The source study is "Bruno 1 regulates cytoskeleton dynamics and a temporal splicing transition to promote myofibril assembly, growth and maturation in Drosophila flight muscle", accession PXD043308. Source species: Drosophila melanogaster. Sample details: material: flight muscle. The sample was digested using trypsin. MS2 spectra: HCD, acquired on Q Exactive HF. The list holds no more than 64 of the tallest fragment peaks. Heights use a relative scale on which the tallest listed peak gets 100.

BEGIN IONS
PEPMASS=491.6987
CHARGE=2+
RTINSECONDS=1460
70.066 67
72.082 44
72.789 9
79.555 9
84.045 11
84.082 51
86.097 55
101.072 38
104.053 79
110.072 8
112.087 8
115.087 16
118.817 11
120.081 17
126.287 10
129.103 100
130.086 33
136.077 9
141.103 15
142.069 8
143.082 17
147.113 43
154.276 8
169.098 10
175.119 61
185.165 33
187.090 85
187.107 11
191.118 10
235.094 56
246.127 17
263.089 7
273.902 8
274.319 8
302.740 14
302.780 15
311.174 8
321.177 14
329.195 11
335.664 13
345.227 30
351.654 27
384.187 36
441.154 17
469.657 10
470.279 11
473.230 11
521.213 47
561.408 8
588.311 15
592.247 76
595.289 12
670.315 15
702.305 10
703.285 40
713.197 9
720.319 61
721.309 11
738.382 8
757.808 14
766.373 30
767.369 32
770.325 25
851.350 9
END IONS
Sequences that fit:
1. MMQAAC[Carbamidomethyl]DR	99%
Modifications: carbamidomethylation on C6 | Molecular formula: C36H63N13O13S3 | Calculated monoisotopic mass: 981.3830 Da | Share of listed intensity explained: 33% | Cleavages seen: 5 of 7 | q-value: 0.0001 | Species: Drosophila melanogaster | Precursor neutral mass: 981.383 Da | Residues whose order the peaks leave open: A5-D7
Peak annotations:
m/z 84.045: imm Q-NH3
m/z 101.072: imm Q
m/z 104.053: imm M
m/z 112.087: imm R-NH3
m/z 175.119: y1
m/z 235.094: a2
m/z 263.089: b2
m/z 351.654: y6-H2O^2
m/z 521.213: y4
m/z 592.247: y5
m/z 702.305: y6-H2O
m/z 703.285: y6-NH3
m/z 720.319: y6
m/z 851.350: y7